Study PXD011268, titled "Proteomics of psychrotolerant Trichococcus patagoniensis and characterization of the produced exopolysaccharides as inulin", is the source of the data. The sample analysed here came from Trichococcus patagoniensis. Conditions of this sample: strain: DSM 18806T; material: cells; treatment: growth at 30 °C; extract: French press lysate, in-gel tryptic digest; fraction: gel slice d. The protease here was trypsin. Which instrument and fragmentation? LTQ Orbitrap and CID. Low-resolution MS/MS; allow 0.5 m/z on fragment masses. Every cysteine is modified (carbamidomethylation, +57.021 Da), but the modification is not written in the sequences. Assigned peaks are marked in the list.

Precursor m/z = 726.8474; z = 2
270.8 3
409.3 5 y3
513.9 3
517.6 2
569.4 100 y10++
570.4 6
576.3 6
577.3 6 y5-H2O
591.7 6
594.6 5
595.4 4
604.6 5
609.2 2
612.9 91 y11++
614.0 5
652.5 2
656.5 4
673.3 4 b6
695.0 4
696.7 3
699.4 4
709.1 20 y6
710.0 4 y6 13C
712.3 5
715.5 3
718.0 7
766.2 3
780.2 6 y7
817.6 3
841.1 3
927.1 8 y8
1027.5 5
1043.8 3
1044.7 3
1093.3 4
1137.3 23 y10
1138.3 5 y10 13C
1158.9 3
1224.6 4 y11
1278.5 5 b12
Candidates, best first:
1) DISPLM[Oxidation]ANGEAYR (confidence 0.99)
Chemical formula: C61H97N17O22S
Calculated mass: 1451.6715 Da
Mass error: +6.0 ppm
Intensity explained: 73%
From protein: Adenine phosphoribosyltransferase (apt, A0A2T5IKA8)
Protein positions: 22-34
Organism: Trichococcus patagoniensis
Observed mass: 1451.680 Da